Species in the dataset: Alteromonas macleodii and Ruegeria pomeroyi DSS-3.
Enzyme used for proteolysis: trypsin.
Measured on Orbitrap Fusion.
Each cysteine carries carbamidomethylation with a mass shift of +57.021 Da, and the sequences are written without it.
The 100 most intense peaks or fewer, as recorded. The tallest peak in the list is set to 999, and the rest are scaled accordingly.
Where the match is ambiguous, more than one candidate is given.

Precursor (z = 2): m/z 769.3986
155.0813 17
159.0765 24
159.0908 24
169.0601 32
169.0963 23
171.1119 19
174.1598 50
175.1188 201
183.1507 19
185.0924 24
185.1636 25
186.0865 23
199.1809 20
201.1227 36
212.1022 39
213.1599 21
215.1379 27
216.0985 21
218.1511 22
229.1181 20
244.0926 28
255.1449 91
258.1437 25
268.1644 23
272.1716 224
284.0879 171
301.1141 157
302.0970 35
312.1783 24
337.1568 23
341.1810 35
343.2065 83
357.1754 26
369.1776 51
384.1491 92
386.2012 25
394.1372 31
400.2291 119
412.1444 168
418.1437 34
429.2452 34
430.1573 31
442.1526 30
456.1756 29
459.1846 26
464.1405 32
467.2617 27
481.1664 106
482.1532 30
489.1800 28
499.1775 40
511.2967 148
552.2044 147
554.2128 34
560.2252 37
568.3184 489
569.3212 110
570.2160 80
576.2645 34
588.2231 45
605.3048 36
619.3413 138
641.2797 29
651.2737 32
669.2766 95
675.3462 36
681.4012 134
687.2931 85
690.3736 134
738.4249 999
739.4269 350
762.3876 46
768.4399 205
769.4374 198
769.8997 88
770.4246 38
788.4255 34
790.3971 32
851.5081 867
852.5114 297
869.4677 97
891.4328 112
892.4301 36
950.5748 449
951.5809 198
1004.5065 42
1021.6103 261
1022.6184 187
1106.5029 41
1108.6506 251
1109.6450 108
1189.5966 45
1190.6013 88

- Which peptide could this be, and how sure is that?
  EGDQSAVIGLGPAAPR
Assignment confidence: 0.99

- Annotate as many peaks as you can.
  155.0813 GP internal, 159.0765 a2, 169.0601 b2-H2O, 169.0963 PA internal, 171.1119 AV internal, 175.1188 y1, 185.1636 VI-CO internal, 213.1599 VI internal, 216.0985 QS internal, 244.0926 DQ internal, 255.1449 y2-NH3, 258.1437 SAV internal, 268.1644 LGP internal, 272.1716 y2, 284.0879 b3-H2O, 301.1141 GDQ internal, 302.0970 b3, 343.2065 y3, 386.2012 QSAV internal, 412.1444 b4-H2O, 430.1573 b4, 499.1775 b5-H2O, 511.2967 y5, 560.2252 a6, 568.3184 y6, 569.3212 y6 13C, 570.2160 b6-H2O, 588.2231 b6, 669.2766 b7-H2O, 681.4012 y7, 687.2931 b7, 738.4249 y8, 739.4269 y8 13C, 851.5081 y9, 852.5114 y9 13C, 950.5748 y10, 951.5809 y10 13C, 1021.6103 y11, 1022.6184 y11 13C, 1108.6506 y12, 1109.6450 y12 13C

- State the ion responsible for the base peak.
  m/z 738.4249 corresponds to y8, i.e. the last 8 residues (GLGPAAPR), charge 1+.

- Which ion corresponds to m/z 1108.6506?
  At m/z 1108.6506: y12, corresponding to the last 12 residues (SAVIGLGPAAPR), charge 1+.